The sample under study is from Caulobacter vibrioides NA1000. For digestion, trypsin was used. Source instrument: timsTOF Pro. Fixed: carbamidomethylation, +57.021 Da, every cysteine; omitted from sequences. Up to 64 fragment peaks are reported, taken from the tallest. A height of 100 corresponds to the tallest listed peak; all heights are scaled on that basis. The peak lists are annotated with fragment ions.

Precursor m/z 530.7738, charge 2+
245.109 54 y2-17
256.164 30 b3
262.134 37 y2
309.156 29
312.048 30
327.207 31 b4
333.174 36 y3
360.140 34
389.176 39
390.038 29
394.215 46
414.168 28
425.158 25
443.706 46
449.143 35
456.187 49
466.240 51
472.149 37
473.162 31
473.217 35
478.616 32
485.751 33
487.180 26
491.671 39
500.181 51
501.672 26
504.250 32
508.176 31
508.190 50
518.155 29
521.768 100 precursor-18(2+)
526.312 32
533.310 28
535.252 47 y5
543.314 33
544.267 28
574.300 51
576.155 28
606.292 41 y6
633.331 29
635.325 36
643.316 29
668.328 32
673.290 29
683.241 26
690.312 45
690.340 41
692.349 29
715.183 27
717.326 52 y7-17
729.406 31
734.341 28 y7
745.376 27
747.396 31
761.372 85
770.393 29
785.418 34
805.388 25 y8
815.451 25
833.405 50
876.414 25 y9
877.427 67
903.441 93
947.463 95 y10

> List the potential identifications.
LAAAQAAMAN[+0.9840]K
Confidence: 98%
Could also be: n/a

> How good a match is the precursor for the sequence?
A theoretical m/z of 530.7764 puts the error at -4.9 ppm.

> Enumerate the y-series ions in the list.
y2, y3, y5, y6, y7, y8, y9 and y10.

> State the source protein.
Pyruvate, phosphate dikinase (CCNA_01538, A0A0H3C7L8), residues 884 to 894.